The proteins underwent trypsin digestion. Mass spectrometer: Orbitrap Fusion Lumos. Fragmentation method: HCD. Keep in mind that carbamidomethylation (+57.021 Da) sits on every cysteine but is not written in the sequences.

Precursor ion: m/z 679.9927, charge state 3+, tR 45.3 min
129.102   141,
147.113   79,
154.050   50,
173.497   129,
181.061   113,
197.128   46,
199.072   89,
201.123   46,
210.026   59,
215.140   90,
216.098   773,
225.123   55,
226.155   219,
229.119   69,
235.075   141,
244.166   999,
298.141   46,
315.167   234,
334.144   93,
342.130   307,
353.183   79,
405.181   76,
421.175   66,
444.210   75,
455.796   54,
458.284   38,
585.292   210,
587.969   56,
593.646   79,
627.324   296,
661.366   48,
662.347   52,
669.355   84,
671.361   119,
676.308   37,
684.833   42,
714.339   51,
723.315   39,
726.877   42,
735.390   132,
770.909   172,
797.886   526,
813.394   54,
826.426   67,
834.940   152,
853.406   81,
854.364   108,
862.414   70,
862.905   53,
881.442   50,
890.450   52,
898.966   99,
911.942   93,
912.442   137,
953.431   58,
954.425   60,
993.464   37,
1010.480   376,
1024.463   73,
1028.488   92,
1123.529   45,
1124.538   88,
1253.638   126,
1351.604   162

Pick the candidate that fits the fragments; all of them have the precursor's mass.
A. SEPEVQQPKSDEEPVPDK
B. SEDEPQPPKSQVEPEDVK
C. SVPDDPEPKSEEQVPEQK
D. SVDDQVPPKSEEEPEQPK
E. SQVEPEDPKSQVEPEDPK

Which one? E, SQVEPEDPKSQVEPEDPK. Ion matches (b and y): 4 for A, 1 for B, 1 for C, 2 for D and 16 for E.

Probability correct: 99%
Peaks accounted for: 129.102 y1-H2O | 147.113 y1 | 199.072 b2-NH3 | 201.123 int VE-CO | 216.098 b2 | 226.155 y2-H2O | 229.119 int VE | 244.166 y2 | 298.141 b3-NH3 | 315.167 b3 | 342.130 int PED | 444.210 b4 | 585.292 y5 | 627.324 y11 2+ | 669.355 int PKSQVE | 684.833 y12 2+ | 714.339 y6 | 797.886 y14 2+ | 813.394 y7 | 853.406 y15-H2O 2+ | 862.414 y15 2+ | 911.942 y16 2+ | 912.442 y16 2+ iso1 | 993.464 b9-NH3 | 1010.480 b9 | 1028.488 y9 | 1253.638 y11
Probable second peptide in the scan: SM(+15.99)VAVMDSDTTGK, charge 2, m/z 679.30; its peaks: 235.075 b2 | 334.144 b3 | 405.181 b4 | 723.315 y7 | 953.431 y9 | 1024.463 y10 | 1123.529 y11